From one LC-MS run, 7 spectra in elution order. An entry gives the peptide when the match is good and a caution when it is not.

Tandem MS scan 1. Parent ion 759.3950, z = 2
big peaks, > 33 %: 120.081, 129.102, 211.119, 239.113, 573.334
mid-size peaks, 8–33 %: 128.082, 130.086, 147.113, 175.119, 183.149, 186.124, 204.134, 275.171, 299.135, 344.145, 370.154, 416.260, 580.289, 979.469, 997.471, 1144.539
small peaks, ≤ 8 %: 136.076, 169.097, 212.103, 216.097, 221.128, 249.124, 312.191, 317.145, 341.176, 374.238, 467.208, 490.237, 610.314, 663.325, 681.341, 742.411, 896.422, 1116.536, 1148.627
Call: QQMPIT(-18.01)SQTFVAGK
Conf.: very low
Lower-ranked matches: QQMPITS(-18.01)QTFVAGK, very low; QQMPITSQT(-18.01)FVAGK, very low
Localization is not certain.
Peak labels (top candidate): 147.113 [y1], 204.134 [y2], 275.171 [y3], 374.238 [y4], 681.341 [b6], 896.422 [b8], 997.471 [b9], 1144.539 [b10], 129.102 [y1-H2O], 130.086 [y1-NH3], 186.124 [y2-H2O], 239.113 [b2-H2O], 370.154 [b3-H2O], 467.208 [b4-H2O], 580.289 [b5-H2O], 663.325 [b6-H2O], 979.469 [b9-H2O], 216.097 [int(SQ)], 221.128 [int(TF-CO)], 249.124 [int(TF)], 299.135 [int(T(-18.01)SQ)], 317.145 [int(SQT)], 610.314 [int(PIT(-18.01)SQT)], 120.081 [imm. F]

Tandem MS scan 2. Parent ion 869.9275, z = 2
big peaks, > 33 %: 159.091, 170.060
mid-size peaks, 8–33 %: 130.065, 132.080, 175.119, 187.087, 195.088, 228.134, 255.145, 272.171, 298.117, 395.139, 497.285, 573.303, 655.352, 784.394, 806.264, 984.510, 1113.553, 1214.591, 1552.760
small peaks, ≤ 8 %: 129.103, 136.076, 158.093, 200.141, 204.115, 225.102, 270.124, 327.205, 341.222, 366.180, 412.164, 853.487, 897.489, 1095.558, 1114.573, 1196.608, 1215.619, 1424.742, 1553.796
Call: WQN(-17.03)ITESIEGTGPAPR
Conf.: low
Lower-ranked matches: WQ(-17.03)NITESIEGTGPAPR, very low
Localization is not certain.
Peak labels (top candidate): 175.119 [y1], 272.171 [y2], 497.285 [y5], 655.352 [y7], 784.394 [y8], 984.510 [y10], 1113.553 [y11], 1214.591 [y12], 1552.760 [y15], 412.164 [b3], 158.093 [y1-NH3], 255.145 [y2-NH3], 298.117 [b2-NH3], 395.139 [b3-NH3], 159.091 [imm. W]

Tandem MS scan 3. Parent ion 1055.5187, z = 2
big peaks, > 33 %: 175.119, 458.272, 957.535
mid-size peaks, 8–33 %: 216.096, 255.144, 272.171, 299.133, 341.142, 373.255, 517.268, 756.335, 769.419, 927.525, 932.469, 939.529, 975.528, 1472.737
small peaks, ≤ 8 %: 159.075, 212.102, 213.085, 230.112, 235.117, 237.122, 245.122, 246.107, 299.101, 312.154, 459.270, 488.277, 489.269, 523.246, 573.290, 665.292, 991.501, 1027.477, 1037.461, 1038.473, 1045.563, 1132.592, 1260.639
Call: SASQTYPDQSLYPVDSVPR
Conf.: very high
Calculated mass: 2109.0015 Da
Precursor mass error: +10.1 ppm
Peak labels: 175.119 [y1], 272.171 [y2], 458.272 [y4], 573.290 [y5], 769.419 [y7], 932.469 [y8], 1045.563 [y9], 1132.592 [y10], 1260.639 [y11], 1472.737 [y13], 159.075 [b2], 246.107 [b3], 255.144 [y2-NH3], 212.102 [int(QT-H2O)], 213.085 [int(PD)], 216.096 [int(SQ)], 230.112 [int(QT)], 312.154 [int(PVD)], 341.142 [int(PDQ)]

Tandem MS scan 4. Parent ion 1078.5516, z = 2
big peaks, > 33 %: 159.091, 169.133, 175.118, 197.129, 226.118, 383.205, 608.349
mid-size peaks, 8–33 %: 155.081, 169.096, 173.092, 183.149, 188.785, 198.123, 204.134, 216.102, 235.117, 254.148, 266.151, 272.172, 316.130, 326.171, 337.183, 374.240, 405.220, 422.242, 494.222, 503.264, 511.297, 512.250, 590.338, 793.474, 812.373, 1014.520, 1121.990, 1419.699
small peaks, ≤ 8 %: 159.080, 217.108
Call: PQPVWEGPLDEDGKPHGLGK
Conf.: high
Calculated mass: 2155.0698 Da
Precursor mass error: +8.7 ppm
Peak labels: 204.134 [y2], 374.240 [y4], 511.297 [y5], 608.349 [y6], 793.474 [y8], 1419.699 [y14], 226.118 [b2], 422.242 [b4], 405.220 [b4-NH3], 198.123 [a2], 155.081 [int(GP)], 169.133 [int(PV-CO)], 197.129 [int(PV)], 235.117 [int(PH)], 316.130 [int(WE)], 326.171 [int(PLD)], 383.205 [int(PVW)], 512.250 [int(PVWE)], 159.091 [imm. W]

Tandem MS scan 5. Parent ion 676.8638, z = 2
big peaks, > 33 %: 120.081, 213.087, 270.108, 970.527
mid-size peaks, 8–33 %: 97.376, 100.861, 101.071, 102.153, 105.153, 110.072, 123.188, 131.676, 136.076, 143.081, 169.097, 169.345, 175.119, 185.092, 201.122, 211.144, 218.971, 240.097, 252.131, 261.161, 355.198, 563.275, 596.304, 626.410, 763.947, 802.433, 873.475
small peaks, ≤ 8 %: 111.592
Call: PDGLPAGLQEVTR
Conf.: very high
Calculated mass: 1351.7096 Da
Precursor mass error: +2.6 ppm
Peak labels: 175.119 [y1], 802.433 [y7], 873.475 [y8], 970.527 [y9], 213.087 [b2], 270.108 [b3], 185.092 [a2], 169.097 [int(PA)], 201.122 [int(VT)], 211.144 [int(LP)], 596.304 [int(PAGLQE)], 101.071 [imm. Q]

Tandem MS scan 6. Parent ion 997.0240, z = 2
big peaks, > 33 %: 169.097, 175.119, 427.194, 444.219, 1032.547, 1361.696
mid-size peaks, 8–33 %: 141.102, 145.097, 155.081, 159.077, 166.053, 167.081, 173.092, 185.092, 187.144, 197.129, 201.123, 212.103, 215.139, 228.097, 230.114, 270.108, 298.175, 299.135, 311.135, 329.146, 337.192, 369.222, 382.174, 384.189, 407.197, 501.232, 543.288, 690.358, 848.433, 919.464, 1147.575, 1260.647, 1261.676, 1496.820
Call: TASGTTLTLDLASAFVPGDR
Conf.: very high
Calculated mass: 1992.0164 Da
Precursor mass error: +8.6 ppm
Peak labels: 175.119 [y1], 444.219 [y4], 543.288 [y5], 690.358 [y6], 848.433 [y8], 919.464 [y9], 1032.547 [y10], 1147.575 [y11], 1260.647 [y12], 1361.696 [y13], 173.092 [b2], 427.194 [y4-NH3], 155.081 [b2-H2O], 299.135 [b4-H2O], 501.232 [b6-H2O], 145.097 [a2], 159.077 [int(AS)], 187.144 [int(TL-CO)], 197.129 [int(VP)], 212.103 [int(ASA-H2O)], 215.139 [int(TL)], 230.114 [int(ASA)], 270.108 [int(PGD)]

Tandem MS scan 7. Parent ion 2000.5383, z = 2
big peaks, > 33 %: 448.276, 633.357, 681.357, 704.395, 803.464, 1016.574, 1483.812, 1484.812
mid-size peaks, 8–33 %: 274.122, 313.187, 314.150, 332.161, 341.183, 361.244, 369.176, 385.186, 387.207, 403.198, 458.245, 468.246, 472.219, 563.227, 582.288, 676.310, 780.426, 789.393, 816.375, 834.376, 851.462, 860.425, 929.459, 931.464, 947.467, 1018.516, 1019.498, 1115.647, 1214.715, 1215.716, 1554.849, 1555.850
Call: ASPFSAC(+57.02)LLAADTLTLTLTSSGTYAPGDVVNVVAGQSTLK selected as M+3
Conf.: high
Calculated mass: 3996.0402 Da
Peak labels: 361.244 [y3], 448.276 [y4], 633.357 [y6], 704.395 [y7], 803.464 [y8], 1016.574 [y10], 1115.647 [y11], 1214.715 [y12], 1483.812 [y15], 1554.849 [y16], 403.198 [b4], 834.376 [b8], 947.467 [b9], 385.186 [b4-H2O], 472.219 [b5-H2O], 816.375 [b8-H2O], 929.459 [b9-H2O], 274.122 [int(C(+57.02)L)], 313.187 [int(VVN)], 314.150 [int(SPF-H2O)], 332.161 [int(SPF)], 369.176 [int(PGDV)], 387.207 [int(C(+57.02)LL)], 458.245 [int(AC(+57.02)LL)], 468.246 [int(PGDVV)], 563.227 [int(PFSAC(+57.02))], 582.288 [int(PGDVVN)], 676.310 [int(PFSAC(+57.02)L)], 1215.716 [y12 isotope], 1484.812 [y15 isotope], 1555.850 [y16 isotope]

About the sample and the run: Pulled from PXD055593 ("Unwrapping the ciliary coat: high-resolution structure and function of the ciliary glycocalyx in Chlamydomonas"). In terms of species, the sample is from Chlamydomonas reinhardtii. The study characterises the ciliary glycocalyx of Chlamydomonas reinhardtii, whose main component is the mucin-like glycoprotein FMG1B, using cryo-EM, cryo-ET and proteomics, and compares wild type with fmg1b and fmg1a-fmg1b mutants. The runs deposited here are in-source CID LC-MS/MS analyses of isolated cilia from the wild-type strain, used to identify N-glycosites of FMG1B. Experimental condition: strain: M32; genotype: wild type; material: isolated cilia. Proteins were subjected to digestion with trypsin. Instrument: Q Exactive HF; fragmentation: HCD.